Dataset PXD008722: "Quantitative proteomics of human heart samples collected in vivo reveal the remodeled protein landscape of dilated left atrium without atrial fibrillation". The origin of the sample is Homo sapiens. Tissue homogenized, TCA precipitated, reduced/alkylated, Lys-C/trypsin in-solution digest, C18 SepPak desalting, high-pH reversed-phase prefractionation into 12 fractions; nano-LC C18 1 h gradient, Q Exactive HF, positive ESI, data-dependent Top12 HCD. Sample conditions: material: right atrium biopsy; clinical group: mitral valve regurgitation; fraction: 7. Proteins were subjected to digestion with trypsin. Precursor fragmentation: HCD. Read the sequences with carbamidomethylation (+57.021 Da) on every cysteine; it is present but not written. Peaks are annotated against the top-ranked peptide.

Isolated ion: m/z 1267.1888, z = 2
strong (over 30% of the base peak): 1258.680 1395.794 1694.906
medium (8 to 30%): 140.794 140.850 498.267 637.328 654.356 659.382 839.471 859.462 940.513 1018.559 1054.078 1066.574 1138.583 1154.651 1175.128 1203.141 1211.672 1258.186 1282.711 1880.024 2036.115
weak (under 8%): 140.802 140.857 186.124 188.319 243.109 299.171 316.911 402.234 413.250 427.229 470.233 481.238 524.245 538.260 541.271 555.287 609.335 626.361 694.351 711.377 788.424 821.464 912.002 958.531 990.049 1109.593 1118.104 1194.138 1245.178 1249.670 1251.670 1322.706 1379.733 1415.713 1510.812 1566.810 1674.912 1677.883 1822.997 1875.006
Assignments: 402.234 (y4); 659.382 (y6 +TR); 788.424 (y7 +E); 859.462 (y8 +A); 958.531 (y9 +V); 1154.651 (y11 +PV); 1211.672 (y12 +G); 1282.711 (y13 +A); 1395.794 (y14 +L); 1510.812 (y15 +D); 1694.906 (y17 +PS); 1822.997 (y18 +K); 912.002 (y18^2); 1880.024 (y19 +G); 940.513 (y19^2); 990.049 (y20^2 +V); 2036.115 (y21 +G); 1018.559 (y21^2); 1054.078 (y22^2 +A); 1118.104 (y23^2 +Q); 1175.128 (y24^2 +N); 299.171 (b3 +AIN); 427.229 (b4 +Q); 498.267 (b5 +A); 555.287 (b6 +G); 654.356 (b7 +V); 711.377 (b8 +G); 839.471 (b9 +K); 1138.583 (b12 +PSD); 1251.670 (b13 +L); 1322.706 (b14 +A); 1379.733 (b15 +G); 1674.912 (b18 +PVV); 1875.006 (b20 +AE); 1066.574 (b22^2 +TR); 1194.138 (b25^2 +PGT); 1677.883 (y17-NH3); 1109.593 (y23-NH3^2); 481.238 (b5-NH3); 538.260 (b6-NH3); 637.328 (b7-NH3); 694.351 (b8-NH3); 821.464 (b9-H2O); 626.361 (a7); 1258.186 (precursor-H2O^2); 1258.680 (precursor-NH3^2); 186.124 (int. GK); 243.109 (int. NQ)
Candidates, best first: {"AINQAGVGKPSDLAGPVVAETRPGTK": 0.99}
PTMs: none
Calculated mass: 2532.3660 Da
Matched intensity: 84%
Cleavages seen: 19 of 25
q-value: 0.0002
Source protein: Myomesin-1 (MYOM1, P52179)
Location: 1117-1142
Neutral mass: 2532.363 Da